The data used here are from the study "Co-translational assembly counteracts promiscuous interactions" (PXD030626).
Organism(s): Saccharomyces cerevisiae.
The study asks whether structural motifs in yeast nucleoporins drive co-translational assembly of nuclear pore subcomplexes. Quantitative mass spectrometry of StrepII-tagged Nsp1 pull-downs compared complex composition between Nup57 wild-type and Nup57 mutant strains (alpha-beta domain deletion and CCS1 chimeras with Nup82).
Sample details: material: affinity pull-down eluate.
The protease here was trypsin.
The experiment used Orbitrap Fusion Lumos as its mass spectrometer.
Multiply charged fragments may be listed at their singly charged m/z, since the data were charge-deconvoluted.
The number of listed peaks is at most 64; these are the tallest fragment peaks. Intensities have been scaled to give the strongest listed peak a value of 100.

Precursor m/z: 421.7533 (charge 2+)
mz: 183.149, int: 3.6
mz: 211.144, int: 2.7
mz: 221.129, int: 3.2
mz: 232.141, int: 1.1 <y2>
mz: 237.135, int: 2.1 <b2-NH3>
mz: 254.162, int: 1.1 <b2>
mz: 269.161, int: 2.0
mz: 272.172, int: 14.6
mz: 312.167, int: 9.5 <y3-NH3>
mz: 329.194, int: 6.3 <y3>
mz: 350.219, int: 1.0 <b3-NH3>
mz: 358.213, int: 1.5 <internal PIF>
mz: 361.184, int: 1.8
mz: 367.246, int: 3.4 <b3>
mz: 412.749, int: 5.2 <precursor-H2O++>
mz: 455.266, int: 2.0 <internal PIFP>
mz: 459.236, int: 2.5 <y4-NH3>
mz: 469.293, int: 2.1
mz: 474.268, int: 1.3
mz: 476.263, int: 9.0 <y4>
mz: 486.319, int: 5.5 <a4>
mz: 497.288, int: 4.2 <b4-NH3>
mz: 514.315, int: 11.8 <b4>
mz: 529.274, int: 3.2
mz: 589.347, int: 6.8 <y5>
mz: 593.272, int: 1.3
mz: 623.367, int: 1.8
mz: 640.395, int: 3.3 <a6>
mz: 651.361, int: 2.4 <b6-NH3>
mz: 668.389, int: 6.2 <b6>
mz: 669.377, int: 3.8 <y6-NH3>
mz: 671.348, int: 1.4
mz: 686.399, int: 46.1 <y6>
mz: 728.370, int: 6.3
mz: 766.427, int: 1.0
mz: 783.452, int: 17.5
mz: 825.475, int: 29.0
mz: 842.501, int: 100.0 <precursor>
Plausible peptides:
  RPIFPGR 99%
Modified residues: none | Molecular formula: C39H63N13O8 | Mass error: -0.2 ppm | Cleavages seen: 6 of 6 | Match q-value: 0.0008 | Protein match: Mitogen-activated protein kinase FUS3 (FUS3, P16892) | Precursor neutral mass: 841.492 Da